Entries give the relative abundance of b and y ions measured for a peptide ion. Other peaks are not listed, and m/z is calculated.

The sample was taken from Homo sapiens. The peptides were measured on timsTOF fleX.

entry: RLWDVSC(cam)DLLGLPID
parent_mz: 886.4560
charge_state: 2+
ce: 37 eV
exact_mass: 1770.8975
m/e;norm. int.;label
344.182;538;y(3)
456.272;999;b(3)
457.266;569;y(4)
514.287;707;y(5)
670.367;538;b(5)
757.399;353;b(6)
855.482;415;y(8)
1032.457;707;b(8)
1102.545;522;y(10)
1145.541;138;b(9)
1258.625;645;b(10)
1315.646;154;b(11)
1316.640;138;y(12)
1428.730;323;b(12)
END

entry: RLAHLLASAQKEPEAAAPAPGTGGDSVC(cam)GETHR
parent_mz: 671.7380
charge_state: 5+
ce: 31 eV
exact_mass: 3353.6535
m/e;norm. int.;label
591.373;504;b(5)
666.784;999;y(13)(2+)
708.410;392;b(13)(2+)
715.310;532;y(14)(2+)
772.931;243;b(14)(2+)
799.355;588;y(16)(2+)
808.449;430;b(15)(2+)
843.968;607;b(16)(2+)
928.013;420;b(18)(2+)
933.563;504;b(9)
945.421;514;y(8)
1061.621;663;b(10)
1117.469;215;y(10)
1318.759;318;b(12)
END

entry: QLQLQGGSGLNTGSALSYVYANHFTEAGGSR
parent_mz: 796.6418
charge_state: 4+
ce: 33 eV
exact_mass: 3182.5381
m/e;norm. int.;label
242.150;443;b(2)
376.194;112;y(4)
447.231;511;y(5)
538.249;331;y(10)(2+)
573.768;645;y(11)(2+)
576.274;174;y(6)
611.351;320;b(5)
655.300;292;y(12)(2+)
668.373;517;b(6)
677.321;140;y(7)
725.394;342;b(7)
786.365;578;y(14)(2+)
812.426;208;b(8)
824.390;62;y(8)
829.882;270;y(15)(2+)
869.448;202;b(9)
886.424;404;y(16)(2+)
921.942;168;y(17)(2+)
961.449;219;y(9)
965.458;438;y(18)(2+)
982.532;129;b(10)
993.969;999;y(19)(2+)
1044.493;359;y(20)(2+)
1075.492;56;y(10)
1096.575;258;b(11)
1101.514;286;y(21)(2+)
1146.529;135;y(11)
1158.056;118;y(22)(2+)
1254.644;51;b(13)
1258.594;376;y(25)(2+)
END

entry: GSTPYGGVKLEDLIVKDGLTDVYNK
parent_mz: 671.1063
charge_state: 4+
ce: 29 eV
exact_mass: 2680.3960
m/e;norm. int.;label
480.761;557;b(10)(2+)
506.225;362;b(5)
523.287;469;y(4)
576.798;619;y(10)(2+)
638.314;345;y(5)
682.875;442;y(12)(2+)
739.362;451;y(6)
847.431;80;b(9)
852.446;212;y(7)
909.468;539;y(8)
982.041;999;y(17)(2+)
1024.495;513;y(9)
1204.584;530;b(12)
END

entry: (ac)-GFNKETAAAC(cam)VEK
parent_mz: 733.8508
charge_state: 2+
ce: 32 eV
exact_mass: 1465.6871
m/e;norm. int.;label
606.292;610;y(5)
748.366;493;y(7)
861.410;324;b(8)
1191.546;260;b(11)
1320.589;117;b(12)
1367.662;999;y(12)
END

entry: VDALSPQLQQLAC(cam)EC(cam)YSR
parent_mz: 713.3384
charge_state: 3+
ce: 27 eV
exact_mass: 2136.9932
m/e;norm. int.;label
286.140;652;b(3)
399.224;368;b(4)
425.214;747;y(3)
437.663;768;y(6)(2+)
486.256;116;b(5)
585.245;400;y(4)
593.753;904;y(9)(2+)
711.367;95;b(7)
714.288;494;y(5)
824.451;305;b(8)
826.880;662;y(13)(2+)
870.396;999;y(14)(2+)
874.318;347;y(6)
926.938;946;y(15)(2+)
945.355;662;y(7)
952.510;442;b(9)
1058.439;231;y(8)
1080.568;431;b(10)
1193.652;231;b(11)
1314.557;105;y(10)
END

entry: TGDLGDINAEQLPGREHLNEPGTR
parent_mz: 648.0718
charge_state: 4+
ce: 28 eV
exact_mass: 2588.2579
m/e;norm. int.;label
274.103;172;b(3)
387.187;107;b(4)
430.241;612;y(4)
673.326;140;y(6)
681.847;999;y(12)(2+)
738.389;698;y(13)(2+)
802.419;494;y(14)(2+)
866.940;838;y(15)(2+)
923.469;483;y(8)
959.480;709;y(17)(2+)
1016.022;741;y(18)(2+)
END

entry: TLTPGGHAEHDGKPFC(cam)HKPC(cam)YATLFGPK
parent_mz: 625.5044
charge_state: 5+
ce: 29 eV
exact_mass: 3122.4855
m/e;norm. int.;label
662.387;448;y(6)
863.416;999;y(14)(2+)
896.488;115;y(8)
911.942;930;y(15)(2+)
1056.518;494;y(9)
1153.571;850;y(10)
END